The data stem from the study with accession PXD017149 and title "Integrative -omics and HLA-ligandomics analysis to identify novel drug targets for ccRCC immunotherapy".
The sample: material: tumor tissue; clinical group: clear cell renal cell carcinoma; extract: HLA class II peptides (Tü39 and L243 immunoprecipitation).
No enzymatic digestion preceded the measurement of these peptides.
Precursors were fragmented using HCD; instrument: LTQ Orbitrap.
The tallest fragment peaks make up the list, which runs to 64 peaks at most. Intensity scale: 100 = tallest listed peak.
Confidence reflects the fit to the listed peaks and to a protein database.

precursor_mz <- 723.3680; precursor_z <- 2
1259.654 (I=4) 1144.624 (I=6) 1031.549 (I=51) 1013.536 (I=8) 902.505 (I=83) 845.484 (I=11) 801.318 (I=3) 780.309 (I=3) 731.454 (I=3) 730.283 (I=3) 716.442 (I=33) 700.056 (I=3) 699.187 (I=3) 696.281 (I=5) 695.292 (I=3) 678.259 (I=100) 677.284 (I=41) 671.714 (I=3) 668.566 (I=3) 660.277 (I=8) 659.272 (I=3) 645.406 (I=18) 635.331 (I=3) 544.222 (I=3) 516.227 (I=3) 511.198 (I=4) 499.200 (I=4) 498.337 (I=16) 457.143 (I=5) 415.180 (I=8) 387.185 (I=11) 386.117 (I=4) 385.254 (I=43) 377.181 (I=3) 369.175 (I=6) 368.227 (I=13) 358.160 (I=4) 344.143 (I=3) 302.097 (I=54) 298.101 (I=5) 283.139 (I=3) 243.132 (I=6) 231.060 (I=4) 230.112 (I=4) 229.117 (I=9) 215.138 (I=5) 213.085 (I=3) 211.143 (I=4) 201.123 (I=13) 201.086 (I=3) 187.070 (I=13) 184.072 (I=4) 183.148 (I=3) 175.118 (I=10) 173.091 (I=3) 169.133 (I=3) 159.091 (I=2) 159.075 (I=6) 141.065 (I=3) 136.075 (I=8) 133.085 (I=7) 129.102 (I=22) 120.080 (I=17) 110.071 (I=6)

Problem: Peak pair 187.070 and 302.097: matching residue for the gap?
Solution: A residue mass of 115.027, that of aspartate (D), matches the observed gap of 115.027.

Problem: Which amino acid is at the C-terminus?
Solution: R = arginine.

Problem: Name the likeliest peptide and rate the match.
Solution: ADDLEGEAFLPLR [firm, 99%]

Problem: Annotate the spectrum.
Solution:
m/z 175.118: y1+
m/z 385.254: y3+
m/z 498.337: y4+
m/z 645.406: y5+
m/z 716.442: y6+
m/z 845.484: y7+
m/z 902.505: y8+
m/z 1031.549: y9+
m/z 1144.624: y10+
m/z 1259.654: y11+
m/z 187.070: b2+
m/z 302.097: b3+
m/z 415.180: b4+
m/z 544.222: b5+
m/z 730.283: b7+
m/z 801.318: b8+
m/z 368.227: y3-NH3+
m/z 1013.536: y9-H2O+
m/z 159.075: a2+
m/z 387.185: a4+
m/z 516.227: a5+
m/z 173.091: internal EA-CO
m/z 183.148: internal LP-CO
m/z 201.086: internal EA
m/z 201.123: internal DL-CO
m/z 211.143: internal LP
m/z 215.138: internal LE-CO
m/z 229.117: internal DL
m/z 231.060: internal DD
m/z 243.132: internal LE
m/z 344.143: internal DDL
m/z 358.160: internal DLE
m/z 120.080: immonium F

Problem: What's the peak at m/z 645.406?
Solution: The ion at m/z 645.406 is y5+, corresponding to the last 5 residues (FLPLR), charge 1+.

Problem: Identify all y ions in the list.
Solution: y1, y3, y4, y5, y6, y7, y8, y9, y10 and y11.

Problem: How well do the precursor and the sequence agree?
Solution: Computed m/z 723.3672, giving +1.1 ppm error.